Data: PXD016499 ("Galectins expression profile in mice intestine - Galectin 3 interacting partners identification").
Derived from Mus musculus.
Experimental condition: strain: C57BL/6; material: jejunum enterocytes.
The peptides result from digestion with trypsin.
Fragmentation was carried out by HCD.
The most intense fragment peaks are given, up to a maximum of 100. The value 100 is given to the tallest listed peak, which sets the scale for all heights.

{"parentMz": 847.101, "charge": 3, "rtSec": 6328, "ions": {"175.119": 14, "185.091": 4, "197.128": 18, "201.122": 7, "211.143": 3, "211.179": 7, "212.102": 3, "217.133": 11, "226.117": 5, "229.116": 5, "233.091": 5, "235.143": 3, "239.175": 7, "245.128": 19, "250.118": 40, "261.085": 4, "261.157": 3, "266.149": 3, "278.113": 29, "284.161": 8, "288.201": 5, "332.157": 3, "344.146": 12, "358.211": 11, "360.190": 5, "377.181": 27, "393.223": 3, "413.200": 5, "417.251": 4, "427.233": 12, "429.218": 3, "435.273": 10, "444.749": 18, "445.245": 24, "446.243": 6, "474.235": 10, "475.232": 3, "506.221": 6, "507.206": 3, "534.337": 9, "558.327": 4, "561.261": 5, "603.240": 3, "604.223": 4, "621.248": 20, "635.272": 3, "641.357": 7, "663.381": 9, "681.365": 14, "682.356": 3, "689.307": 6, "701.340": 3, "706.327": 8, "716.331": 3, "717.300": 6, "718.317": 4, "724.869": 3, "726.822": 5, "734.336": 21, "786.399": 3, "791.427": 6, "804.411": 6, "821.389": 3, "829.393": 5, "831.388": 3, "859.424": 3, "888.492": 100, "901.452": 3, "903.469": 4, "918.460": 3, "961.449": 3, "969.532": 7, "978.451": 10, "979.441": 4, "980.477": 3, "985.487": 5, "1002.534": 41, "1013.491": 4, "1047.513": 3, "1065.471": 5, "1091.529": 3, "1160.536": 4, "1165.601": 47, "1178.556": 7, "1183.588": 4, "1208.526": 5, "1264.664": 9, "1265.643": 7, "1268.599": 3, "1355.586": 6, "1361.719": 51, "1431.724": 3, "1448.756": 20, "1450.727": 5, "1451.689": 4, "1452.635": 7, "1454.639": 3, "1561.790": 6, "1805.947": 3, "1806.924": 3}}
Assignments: y1 175.119, y2 288.201, y3 435.273, y4 534.337, y5 663.381, y6 791.427, y7 888.492, y7(2+) 444.749, y8 1002.534, y9 1165.601, y10 1264.664, y11 1361.719, y11(2+) 681.365, y12 1448.756, y12(2+) 724.869, y15 1805.947, y15(2+) 903.469, b2 278.113, b3 377.181, b4 506.221, b5 621.248, b6 734.336, b7 831.388, b8 978.451, b9 1091.529, b10 1178.556, y12-NH3 1431.724, b2-NH3 261.085, b5-H2O 603.240, b5-NH3 604.223, b6-H2O 716.331, b6-NH3 717.300, a2 250.118, internal-SP 185.091, internal-PV 197.128, internal-LS 201.122, internal-IP 211.143, internal-NP 212.102, internal-PF-CO 217.133, internal-PQ 226.117, internal-VE 229.116, internal-PF 245.128, internal-FL 261.157, internal-SPV-H2O 266.149, internal-SPV 284.161, internal-VED 344.146, internal-IPF 358.211, internal-PVY 360.190, internal-PFLS 445.245, internal-PVYN 474.235, internal-YVED 507.206
Assignment: NYVEDIPFLSPVYNPQEVFIR
Assignment confidence: 99%
Elemental formula: C120H175N27O34
Explained intensity: 76%
Bonds covered: 19 of 20
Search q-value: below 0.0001
Species: Mus musculus
Order not fixed by the main ion series: N1-Y2